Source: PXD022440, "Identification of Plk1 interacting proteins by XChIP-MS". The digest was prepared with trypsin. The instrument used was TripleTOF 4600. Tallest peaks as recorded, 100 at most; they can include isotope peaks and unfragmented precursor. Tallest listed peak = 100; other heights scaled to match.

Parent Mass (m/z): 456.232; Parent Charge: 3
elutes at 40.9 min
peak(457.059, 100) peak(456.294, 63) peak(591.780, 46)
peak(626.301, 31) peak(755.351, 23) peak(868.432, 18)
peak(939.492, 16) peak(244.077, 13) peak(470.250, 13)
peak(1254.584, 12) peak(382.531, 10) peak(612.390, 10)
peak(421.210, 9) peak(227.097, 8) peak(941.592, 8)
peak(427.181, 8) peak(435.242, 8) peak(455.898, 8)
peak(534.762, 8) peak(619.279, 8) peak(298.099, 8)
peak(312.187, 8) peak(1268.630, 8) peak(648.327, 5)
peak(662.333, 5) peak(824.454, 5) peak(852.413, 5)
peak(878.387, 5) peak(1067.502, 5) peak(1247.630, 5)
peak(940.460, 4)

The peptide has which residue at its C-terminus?
Arginine (R)

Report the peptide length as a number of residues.
The peptide is 12 residues long.

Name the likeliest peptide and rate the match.
AINEALEEANHR (prob. 99%)

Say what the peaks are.
626.301	y5
755.351	y6
868.432	y7
534.762	y9^2
591.780	y10^2
648.327	y11^2
852.413	b8-H2O

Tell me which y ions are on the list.
y5, y6, y7, y9, y10 and y11.

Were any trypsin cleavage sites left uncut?
None.

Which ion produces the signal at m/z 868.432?
m/z 868.432 corresponds to y7, i.e. the last 7 residues (LEEANHR), charge 1+.

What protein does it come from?
Inositol 1,4,5-triphosphate receptor associated 2 (irag2.L, A0A8J1MJ49), residues 375 to 386; it is shared, with other genes numbering 1.